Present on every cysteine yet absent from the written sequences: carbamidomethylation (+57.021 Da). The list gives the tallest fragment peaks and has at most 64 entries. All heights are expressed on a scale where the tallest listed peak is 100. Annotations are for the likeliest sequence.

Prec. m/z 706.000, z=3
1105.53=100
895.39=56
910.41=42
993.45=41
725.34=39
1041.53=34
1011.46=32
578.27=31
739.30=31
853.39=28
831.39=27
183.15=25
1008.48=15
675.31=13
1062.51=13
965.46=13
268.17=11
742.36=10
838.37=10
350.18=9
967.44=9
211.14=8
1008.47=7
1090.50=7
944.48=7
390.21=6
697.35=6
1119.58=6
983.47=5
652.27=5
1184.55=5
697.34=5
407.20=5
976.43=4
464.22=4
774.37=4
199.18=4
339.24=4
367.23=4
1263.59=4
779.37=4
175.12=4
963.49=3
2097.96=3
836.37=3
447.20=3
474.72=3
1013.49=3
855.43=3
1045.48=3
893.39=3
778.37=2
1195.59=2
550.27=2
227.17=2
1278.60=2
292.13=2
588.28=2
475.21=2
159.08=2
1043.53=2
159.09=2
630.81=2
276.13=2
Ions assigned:
y1: 175.12
y3: 390.21
y5: 652.27
y6: 739.30
y7: 838.37
y8: 895.39
y9: 1008.48
y10: 1105.53
y12: 1263.59
b3: 350.18
b4: 407.20
b5: 464.22
b6: 578.27
b7: 725.34
b8: 853.39
b9: 910.41
b10: 1011.46
y6-CH4SO: 675.31
y7-CH4SO: 774.37
y8-CH4SO: 831.39
y9-CH4SO: 944.48
y10-CH4SO: 1041.53
b8-NH3: 836.37
b9-NH3: 893.39
b9-NH3++: 447.20
b10-H2O: 993.45
b11-H2O: 1090.50
b13-H2O++: 630.81
a6: 550.27
a7: 697.34
a10: 983.47
internal GT: 159.08
internal PI-CO: 183.15
internal PI: 211.14
internal PIG: 268.17
internal FQ: 276.13
internal PIGV: 367.23
Putative peptide: (+27.99)-AIHGGNFQGTPIGVSM(+15.99)DNTR (probable, 90%)
Formula: C88H138N28O31S
Monoisotopic mass: 2114.9804 Da
Share of listed intensity explained: 84%
Bonds covered: 15 of 19
Observed mass: 2114.978 Da
Order not fixed by the main ion series: A1-H3, M16-D17, N18-T19

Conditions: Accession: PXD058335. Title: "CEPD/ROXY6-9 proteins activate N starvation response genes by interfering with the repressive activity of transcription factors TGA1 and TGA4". The sample was sourced from Arabidopsis thaliana. Sample conditions: strain: Col-0; material: root; treatment: biotin 150 µM, 1 h; extract: streptavidin pull-down of biotinylated proteins. Peptides were produced with trypsin as the protease. Instrument of acquisition: Q Exactive HF. The software merged each recognised isotope cluster into one peak at charge 1.